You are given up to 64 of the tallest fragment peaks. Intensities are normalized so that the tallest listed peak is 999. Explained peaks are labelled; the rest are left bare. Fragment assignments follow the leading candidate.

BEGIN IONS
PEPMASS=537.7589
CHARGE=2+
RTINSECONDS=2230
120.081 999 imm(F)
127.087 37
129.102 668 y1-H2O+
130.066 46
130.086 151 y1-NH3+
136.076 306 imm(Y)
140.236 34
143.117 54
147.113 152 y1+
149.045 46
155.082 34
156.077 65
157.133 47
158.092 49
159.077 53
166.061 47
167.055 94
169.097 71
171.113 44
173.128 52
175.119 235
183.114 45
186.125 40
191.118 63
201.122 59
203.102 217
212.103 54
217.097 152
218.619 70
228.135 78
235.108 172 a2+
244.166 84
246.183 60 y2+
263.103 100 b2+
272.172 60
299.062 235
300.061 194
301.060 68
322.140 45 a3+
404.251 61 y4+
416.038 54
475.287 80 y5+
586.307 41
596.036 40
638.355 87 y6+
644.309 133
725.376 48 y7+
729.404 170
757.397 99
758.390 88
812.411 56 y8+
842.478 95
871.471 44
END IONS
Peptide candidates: {"FDSSYASAVK": "99%"}
Formula: C48H71N11O17
Theoretical neutral mass: 1073.5029 Da
Error: +0.3 ppm
Bond coverage: 7 of 9
Measured neutral mass: 1073.503 Da

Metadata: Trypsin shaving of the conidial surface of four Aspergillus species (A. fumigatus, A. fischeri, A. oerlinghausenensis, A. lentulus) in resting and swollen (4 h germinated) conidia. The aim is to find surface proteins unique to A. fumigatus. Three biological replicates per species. Conditions of this sample: material: conidial surface peptides (trypsin shaving); medium: potato dextrose agar. The protease here was trypsin. What were the spectra measured on? Q Exactive HF.